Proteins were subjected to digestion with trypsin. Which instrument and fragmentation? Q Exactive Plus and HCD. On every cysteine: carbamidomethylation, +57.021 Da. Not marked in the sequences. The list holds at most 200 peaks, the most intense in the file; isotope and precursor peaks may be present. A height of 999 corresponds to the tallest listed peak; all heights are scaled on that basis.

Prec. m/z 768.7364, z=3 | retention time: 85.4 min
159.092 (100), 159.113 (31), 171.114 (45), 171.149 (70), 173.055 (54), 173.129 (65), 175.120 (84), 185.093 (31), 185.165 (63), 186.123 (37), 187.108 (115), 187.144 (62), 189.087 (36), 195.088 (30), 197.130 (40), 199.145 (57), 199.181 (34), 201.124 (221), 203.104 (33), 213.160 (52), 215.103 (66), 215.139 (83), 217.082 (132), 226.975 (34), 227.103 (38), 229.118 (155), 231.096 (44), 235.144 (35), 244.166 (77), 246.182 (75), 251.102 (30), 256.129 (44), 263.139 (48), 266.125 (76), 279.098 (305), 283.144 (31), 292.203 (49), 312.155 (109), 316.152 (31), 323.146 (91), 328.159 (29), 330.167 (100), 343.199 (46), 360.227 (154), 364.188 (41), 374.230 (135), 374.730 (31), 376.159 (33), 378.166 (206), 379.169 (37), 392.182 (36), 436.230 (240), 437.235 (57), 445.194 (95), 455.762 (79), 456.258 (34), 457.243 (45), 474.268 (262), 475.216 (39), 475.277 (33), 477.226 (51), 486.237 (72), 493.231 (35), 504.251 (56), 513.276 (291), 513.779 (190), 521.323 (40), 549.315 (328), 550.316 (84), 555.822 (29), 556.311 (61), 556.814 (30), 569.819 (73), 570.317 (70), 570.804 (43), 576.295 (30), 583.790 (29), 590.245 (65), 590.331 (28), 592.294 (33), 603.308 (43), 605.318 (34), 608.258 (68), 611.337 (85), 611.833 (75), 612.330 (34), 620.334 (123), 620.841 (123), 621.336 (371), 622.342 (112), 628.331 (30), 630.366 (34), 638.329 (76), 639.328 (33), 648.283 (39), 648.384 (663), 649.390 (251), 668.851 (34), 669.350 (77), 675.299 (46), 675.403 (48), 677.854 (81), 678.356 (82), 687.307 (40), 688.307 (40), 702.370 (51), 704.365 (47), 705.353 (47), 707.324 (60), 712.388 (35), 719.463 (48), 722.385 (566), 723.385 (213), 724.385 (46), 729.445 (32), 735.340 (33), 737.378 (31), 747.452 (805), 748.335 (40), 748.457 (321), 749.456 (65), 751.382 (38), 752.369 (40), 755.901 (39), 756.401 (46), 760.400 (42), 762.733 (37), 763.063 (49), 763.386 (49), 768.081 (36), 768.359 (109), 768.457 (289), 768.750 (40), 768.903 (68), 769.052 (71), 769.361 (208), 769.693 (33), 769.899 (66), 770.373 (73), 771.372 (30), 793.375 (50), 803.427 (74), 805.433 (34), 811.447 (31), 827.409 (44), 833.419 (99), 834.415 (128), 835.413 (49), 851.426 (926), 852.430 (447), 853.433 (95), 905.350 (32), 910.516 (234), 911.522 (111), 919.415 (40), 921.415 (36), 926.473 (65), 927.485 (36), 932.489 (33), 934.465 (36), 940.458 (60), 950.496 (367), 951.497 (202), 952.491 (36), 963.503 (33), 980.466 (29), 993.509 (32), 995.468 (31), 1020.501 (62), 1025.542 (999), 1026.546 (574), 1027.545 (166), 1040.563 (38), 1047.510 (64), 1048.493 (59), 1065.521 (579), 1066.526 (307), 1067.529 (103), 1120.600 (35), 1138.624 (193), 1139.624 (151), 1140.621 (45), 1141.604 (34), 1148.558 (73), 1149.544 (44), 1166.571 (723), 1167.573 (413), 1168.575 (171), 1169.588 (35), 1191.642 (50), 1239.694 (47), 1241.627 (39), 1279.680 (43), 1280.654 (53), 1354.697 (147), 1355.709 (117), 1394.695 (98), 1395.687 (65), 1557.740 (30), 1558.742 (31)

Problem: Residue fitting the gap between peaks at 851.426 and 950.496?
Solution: Between the peaks lies a gap of 99.070, matching valine (V), for which the residue mass is 99.068.

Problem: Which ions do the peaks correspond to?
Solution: 246.182: y2 | 360.227: y3 | 474.268: y4 | 621.336: y5 | 722.385: y6 | 851.426: y7 | 950.496: y8 | 1065.521: y9 | 1166.571: y10 | 583.790: y10^2 | 1557.740: y13 | 266.125: b3 | 323.146: b4 | 436.230: b5 | 549.315: b6 | 648.384: b7 | 747.452: b8 | 374.230: b8^2 | 910.516: b9 | 455.762: b9^2 | 1025.542: b10 | 513.276: b10^2 | 1138.624: b11 | 569.819: b11^2 | 1354.697: b13 | 677.854: b13^2 | 343.199: y3-NH3 | 456.258: y4-H2O | 457.243: y4-NH3 | 705.353: y6-NH3 | 833.419: y7-H2O | 932.489: y8-H2O | 1047.510: y9-H2O | 1048.493: y9-NH3 | 1148.558: y10-H2O | 1149.544: y10-NH3 | 926.473: y16-NH3^2 | 729.445: b8-H2O | 611.337: b12-H2O^2 | 668.851: b13-H2O^2 | 521.323: a6 | 762.733: p-H2O^3 | 171.114: internal-GI | 171.149: internal-VV-CO | 185.165: internal-IV-CO | 187.108: internal-DV-CO | 187.144: internal-IT-CO | 189.087: internal-TD-CO | 195.088: internal-HG | 197.130: internal-IT-H2O | 199.145: internal-VV | 201.124: internal-DI-CO | 203.104: internal-ET-CO | 213.160: internal-IV | 215.103: internal-DV | 215.139: internal-IT | 217.082: internal-TD | 229.118: internal-DI | 231.096: internal-ET | 235.144: internal-VY-CO | 251.102: internal-YD-CO | 263.139: internal-VY | 279.098: internal-YD | 312.155: internal-DIT-H2O | 316.152: internal-TDV | 328.159: internal-NNV | 330.167: internal-DIT | 376.159: internal-FNN | 378.166: internal-VYD | 392.182: internal-YDI | 445.194: internal-DITD | 493.231: internal-YDIT | 374.730: b8^2 isotope | 379.169: internal-VYD isotope | 437.235: b5 isotope | 513.779: b10^2 isotope | 550.316: b6 isotope | 570.317: b11^2 isotope | 611.833: b12-H2O^2 isotope | 612.330: b12-H2O^2 2nd isotope | 622.342: y5 isotope | 649.390: b7 isotope | 678.356: b13^2 isotope | 723.385: y6 isotope | 724.385: y6 2nd isotope | 748.457: b8 isotope | 749.456: b8 2nd isotope | 763.063: p-H2O^3 isotope | 852.430: y7 isotope | 853.433: y7 2nd isotope | 911.522: b9 isotope | 951.497: y8 isotope | 1026.546: b10 isotope | 1027.545: b10 2nd isotope | 1066.526: y9 isotope | 1067.529: y9 2nd isotope | 1139.624: b11 isotope | 1140.621: b11 2nd isotope | 1167.573: y10 isotope | 1168.575: y10 2nd isotope | 1169.588: y10 3rd isotope | 1355.709: b13 isotope | 1558.742: y13 isotope

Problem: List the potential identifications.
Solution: GAHGIIVVYDITDVETFNNVK
Confidence: 99%